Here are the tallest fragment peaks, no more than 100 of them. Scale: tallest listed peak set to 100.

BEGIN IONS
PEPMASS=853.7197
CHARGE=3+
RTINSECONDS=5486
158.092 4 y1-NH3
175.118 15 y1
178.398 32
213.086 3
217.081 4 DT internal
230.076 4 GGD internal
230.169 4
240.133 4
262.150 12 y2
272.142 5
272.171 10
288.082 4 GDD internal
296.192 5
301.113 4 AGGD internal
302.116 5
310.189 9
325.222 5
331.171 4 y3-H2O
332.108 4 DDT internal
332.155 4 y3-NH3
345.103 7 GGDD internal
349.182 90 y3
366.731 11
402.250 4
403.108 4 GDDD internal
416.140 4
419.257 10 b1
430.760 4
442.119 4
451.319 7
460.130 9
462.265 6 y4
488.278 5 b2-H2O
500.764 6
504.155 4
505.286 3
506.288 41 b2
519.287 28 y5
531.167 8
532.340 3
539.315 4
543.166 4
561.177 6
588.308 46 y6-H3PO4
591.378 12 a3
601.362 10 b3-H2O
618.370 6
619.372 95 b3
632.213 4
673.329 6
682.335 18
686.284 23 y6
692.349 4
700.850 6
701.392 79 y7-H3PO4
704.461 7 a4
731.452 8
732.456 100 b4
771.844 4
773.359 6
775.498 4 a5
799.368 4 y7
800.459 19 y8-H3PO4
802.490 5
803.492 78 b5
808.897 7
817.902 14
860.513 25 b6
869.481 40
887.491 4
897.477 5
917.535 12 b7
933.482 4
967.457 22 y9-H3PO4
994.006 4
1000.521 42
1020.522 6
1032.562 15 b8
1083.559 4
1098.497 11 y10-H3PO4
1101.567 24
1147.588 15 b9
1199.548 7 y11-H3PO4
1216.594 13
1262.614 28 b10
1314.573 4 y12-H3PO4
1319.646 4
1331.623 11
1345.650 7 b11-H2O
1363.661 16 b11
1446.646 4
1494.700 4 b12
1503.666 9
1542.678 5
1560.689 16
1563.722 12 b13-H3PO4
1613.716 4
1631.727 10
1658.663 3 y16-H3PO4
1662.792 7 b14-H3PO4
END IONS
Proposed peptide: (tmtpro)-NSLLAGGDDDTMS(ph)VIS(ph)GISSR
Estimated probability: 0.99
Lower-ranked matches: -
Elemental formula: C92[13C]7H170N26[15N]2O44P2S
Calculated mass: 2558.1297 Da
Error: +2.9 ppm
Protein: Cohesin subunit SA-2 (STAG2, Q8N3U4)

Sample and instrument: Sampled organism(s): Homo sapiens. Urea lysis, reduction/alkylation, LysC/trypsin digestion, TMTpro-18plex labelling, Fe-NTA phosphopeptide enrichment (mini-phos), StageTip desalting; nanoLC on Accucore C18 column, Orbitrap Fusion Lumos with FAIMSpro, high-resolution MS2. Experimental condition: extract: phosphopeptide enrichment (Fe-NTA). The peptides result from digestion with trypsin. Fragment spectra were generated by HCD and measured on Orbitrap Fusion Lumos.